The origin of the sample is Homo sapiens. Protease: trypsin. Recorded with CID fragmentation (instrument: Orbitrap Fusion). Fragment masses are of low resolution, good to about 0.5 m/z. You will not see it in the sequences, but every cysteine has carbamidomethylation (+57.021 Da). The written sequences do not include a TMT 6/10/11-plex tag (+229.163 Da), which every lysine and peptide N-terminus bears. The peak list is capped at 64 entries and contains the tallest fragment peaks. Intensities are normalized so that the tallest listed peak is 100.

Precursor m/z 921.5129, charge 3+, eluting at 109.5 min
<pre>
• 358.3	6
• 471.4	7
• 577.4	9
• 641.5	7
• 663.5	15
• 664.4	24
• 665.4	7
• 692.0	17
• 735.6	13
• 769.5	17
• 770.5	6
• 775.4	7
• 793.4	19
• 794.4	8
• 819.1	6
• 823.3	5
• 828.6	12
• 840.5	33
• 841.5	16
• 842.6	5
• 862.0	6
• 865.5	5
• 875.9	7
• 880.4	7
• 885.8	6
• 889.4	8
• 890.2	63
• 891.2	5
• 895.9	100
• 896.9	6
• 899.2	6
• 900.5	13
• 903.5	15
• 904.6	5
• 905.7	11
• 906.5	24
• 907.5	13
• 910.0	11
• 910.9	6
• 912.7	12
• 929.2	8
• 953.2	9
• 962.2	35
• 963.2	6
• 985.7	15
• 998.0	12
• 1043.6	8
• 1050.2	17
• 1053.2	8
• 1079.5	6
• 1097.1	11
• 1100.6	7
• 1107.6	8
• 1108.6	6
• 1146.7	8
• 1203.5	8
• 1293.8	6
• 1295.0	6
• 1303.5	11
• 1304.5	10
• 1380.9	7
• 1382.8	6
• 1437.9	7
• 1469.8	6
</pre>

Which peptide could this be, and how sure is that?
QIGLQAPGLSVSGPQGHLESGSGK (99%)

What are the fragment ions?
471.4 (b2), 577.4 (y4), 641.5 (b4), 663.5 (y11(2+)), 664.4 (y5), 665.4 (y5+i), 692.0 (y12(2+)), 735.6 (y13(2+)), 769.5 (b5), 770.5 (b5+i), 775.4 (y6-H2O), 793.4 (y6), 794.4 (y6+i), 828.6 (y15(2+)), 840.5 (b6), 841.5 (b6+i), 889.4 (y7-NH3), 906.5 (y7), 907.5 (y7+i), 929.2 (b17(2+)), 953.2 (y18-H2O(2+)), 962.2 (y18(2+)), 985.7 (b18(2+)), 998.0 (y19(2+)), 1043.6 (y8), 1050.2 (b19(2+)), 1100.6 (y9), 1107.6 (b9), 1108.6 (b9+i), 1146.7 (y22(2+)), 1203.5 (y23(2+)), 1293.8 (b11), 1380.9 (b12), 1382.8 (y12), 1437.9 (b13), 1469.8 (y13)

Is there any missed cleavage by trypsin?
Zero missed sites.